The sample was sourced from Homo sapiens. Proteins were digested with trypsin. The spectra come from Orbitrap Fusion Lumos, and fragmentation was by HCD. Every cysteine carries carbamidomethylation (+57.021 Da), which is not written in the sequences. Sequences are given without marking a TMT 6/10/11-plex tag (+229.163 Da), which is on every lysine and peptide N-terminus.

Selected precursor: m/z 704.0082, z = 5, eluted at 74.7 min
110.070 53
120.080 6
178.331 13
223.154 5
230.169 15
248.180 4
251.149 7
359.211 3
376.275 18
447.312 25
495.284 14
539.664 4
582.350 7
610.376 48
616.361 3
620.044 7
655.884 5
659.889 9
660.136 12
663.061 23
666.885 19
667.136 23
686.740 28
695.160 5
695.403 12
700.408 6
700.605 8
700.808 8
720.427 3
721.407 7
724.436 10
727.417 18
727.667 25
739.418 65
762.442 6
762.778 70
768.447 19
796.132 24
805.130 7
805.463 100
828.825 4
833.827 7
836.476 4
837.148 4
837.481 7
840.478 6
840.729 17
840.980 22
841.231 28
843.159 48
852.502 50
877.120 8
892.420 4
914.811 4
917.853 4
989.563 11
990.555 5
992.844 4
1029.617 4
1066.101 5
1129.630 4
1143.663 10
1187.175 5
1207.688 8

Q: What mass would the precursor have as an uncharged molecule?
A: It is 3515.005 Da, since (m/z − 1.00728) × 5 gives that value.

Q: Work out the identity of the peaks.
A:
- y1 +K, 376.275
- y2 +A, 447.312
- y3 +Y, 610.376
- y4 +E, 739.418
- y5 +L, 852.502
- y6 +H, 989.563
- y6++, 495.284
- b1 +E, 359.211
- b8+++, 539.664
- b9+++ +Q, 582.350
- b10+++ +L, 620.044
- b11+++ +E, 663.061
- b12+++ +A, 686.740
- b13+++ +I, 724.436
- b14++ +D, 1143.663
- b14+++, 762.778
- b15++ +Q, 1207.688
- b15+++, 805.463
- b16+++ +L, 843.159
- y4-H2O, 721.407
- precursor-H2O^5, 700.408
- precursor-NH3^5, 700.605
- internal LH-CO, 223.154
- internal LH, 251.149
- Imm-H, 110.070
- cleaved tag, 230.169
- precursor-NH3^5 isotope, 700.808

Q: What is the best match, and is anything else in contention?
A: EALEKTEKQLEAIDQLHLEYAK (prob. 99%)